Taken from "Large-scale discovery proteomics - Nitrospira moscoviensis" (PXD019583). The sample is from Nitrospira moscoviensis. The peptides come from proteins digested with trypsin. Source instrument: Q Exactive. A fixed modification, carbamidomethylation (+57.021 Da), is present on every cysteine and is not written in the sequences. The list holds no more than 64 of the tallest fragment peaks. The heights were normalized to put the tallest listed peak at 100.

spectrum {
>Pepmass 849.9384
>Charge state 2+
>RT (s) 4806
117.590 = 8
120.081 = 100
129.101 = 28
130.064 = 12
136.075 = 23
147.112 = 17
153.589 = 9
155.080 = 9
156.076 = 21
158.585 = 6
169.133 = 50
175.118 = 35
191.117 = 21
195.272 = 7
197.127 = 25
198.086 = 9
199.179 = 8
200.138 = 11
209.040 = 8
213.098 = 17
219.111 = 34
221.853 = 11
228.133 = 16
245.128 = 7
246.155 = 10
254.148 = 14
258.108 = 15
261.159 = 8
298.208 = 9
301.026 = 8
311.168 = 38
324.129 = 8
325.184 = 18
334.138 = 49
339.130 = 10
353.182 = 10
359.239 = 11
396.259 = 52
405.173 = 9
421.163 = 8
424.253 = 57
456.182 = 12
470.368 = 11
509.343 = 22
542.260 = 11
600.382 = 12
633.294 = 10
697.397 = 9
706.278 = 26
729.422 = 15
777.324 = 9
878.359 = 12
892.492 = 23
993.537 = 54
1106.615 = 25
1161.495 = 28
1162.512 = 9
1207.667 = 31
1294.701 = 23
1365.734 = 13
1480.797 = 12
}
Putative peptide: FADASTLTYEQLLAR
Conf.: high, 99%
Elemental formula: C76H119N19O25
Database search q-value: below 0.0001
Source protein: Haemolysin-type calcium binding-related domain-containing protein (NITMOv2_1155, A0A0K2G9D8)
Observed mass: 1697.862 Da
Peaks accounted for:
m/z 175.118: y1
m/z 246.155: y2
m/z 359.239: y3
m/z 600.382: y5
m/z 729.422: y6
m/z 892.492: y7
m/z 993.537: y8
m/z 1106.615: y9
m/z 1207.667: y10
m/z 1294.701: y11
m/z 1365.734: y12
m/z 219.111: b2
m/z 334.138: b3
m/z 405.173: b4
m/z 191.117: a2
m/z 258.108: int(EQ)
m/z 120.081: immonium F
m/z 136.075: immonium Y